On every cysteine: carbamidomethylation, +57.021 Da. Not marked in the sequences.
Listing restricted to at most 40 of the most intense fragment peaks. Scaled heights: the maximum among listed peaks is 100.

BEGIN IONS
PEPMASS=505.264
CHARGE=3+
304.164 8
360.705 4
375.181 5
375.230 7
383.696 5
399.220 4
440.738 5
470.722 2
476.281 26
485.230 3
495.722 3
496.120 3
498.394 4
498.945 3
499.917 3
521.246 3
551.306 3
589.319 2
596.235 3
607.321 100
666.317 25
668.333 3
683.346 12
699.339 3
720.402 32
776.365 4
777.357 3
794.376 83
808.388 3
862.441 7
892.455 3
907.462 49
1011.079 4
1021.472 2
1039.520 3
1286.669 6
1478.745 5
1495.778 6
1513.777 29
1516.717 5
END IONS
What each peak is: y2 375.230 | y3 476.281 | y4 607.321 | y4 2+ 304.164 | y5 720.402 | y5 2+ 360.705 | b6 666.317 | b7 794.376 | b8 907.462 | y11-NH3 2+ 699.339 | b7-H2O 776.365 | b7-NH3 777.357 | b9-NH3 1021.472 | p 1513.777 | QDQI internal 485.230
Top candidate: VVHSQDQIMTK(lac)R, 0.40; another sequence or form, 0.60
Observed mass: 1512.770 Da

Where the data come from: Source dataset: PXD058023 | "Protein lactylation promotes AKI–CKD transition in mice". The sample originates from Mus musculus. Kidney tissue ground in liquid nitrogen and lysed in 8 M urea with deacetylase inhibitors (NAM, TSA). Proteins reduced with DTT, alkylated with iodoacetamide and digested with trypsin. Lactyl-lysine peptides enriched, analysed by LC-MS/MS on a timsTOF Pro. The digest was prepared with trypsin. Spectrometer: timsTOF Pro. Peaks come from MaxQuant's processed lists, in which most multiply charged fragments are given as 1+.